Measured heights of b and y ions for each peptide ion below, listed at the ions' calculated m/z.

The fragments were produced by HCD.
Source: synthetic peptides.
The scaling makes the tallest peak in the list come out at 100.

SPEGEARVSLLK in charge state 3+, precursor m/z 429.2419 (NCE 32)
147.1128=68% "y1+" / 185.0921=25% "b2+" / 260.1969=22% "y2+" / 314.1347=4% "b3+" / 358.2449=1% "y6++" / 373.2809=3% "y3+"
393.7634=28% "y7++" / 413.7063=25% "b8++" / 457.2223=4% "b9++" / 458.2847=3% "y8++" / 460.3130=5% "y4+" / 486.7955=67% "y9++"
551.3168=100% "y10++" / 559.3813=4% "y5+" / 599.8431=21% "y11++" / 786.5196=5% "y7+" / 913.4374=4% "b9+" / 915.5622=2% "y8+"
972.5837=9% "y9+" / 1026.5215=4% "b10+" / 1101.6262=5% "y10+"

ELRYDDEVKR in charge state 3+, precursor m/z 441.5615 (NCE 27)
175.1190=35% "y1+" / 201.6448=68% "y3++" / 266.1661=21% "y4++" / 303.2139=80% "y2+" / 323.6796=100% "y5++" / 402.2823=84% "y3+"
461.2010=4% "b7++" / 462.7247=12% "y7++" / 531.3250=23% "y4+" / 540.7753=38% "y8++" / 562.2984=4% "b4+" / 597.3173=37% "y9++"
646.3519=19% "y5+" / 677.3253=50% "b5+" / 761.3788=5% "y6+" / 792.3522=78% "b6+" / 921.3948=51% "b7+" / 924.4421=3% "y7+"
1020.4633=5% "b8+"

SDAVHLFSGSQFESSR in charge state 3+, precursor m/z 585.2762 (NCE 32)
175.1190=11% "y1+" / 203.0663=16% "b2+" / 262.1510=7% "y2+" / 274.1034=11% "b3+" / 313.1506=6% "y5++" / 349.1830=50% "y3+"
373.1718=1% "b4+" / 377.1799=1% "y6++" / 420.6960=1% "y7++" / 457.7220=3% "b9++" / 478.2256=69% "y4+" / 501.2380=5% "b10++"
510.2307=21% "b5+" / 565.2673=1% "b11++" / 623.3148=25% "b6+" / 625.2940=100% "y5+" / 638.8015=2% "b12++" / 691.3284=3% "y12++"
753.3526=15% "y6+" / 770.3832=19% "b7+" / 776.3812=3% "y14++" / 840.3846=5% "y7+" / 857.4152=8% "b8+" / 897.4061=8% "y8+"
914.4366=9% "b9+" / 984.4381=11% "y9+" / 1001.4687=7% "b10+" / 1129.5272=5% "b11+" / 1131.5065=5% "y10+" / 1244.5906=2% "y11+"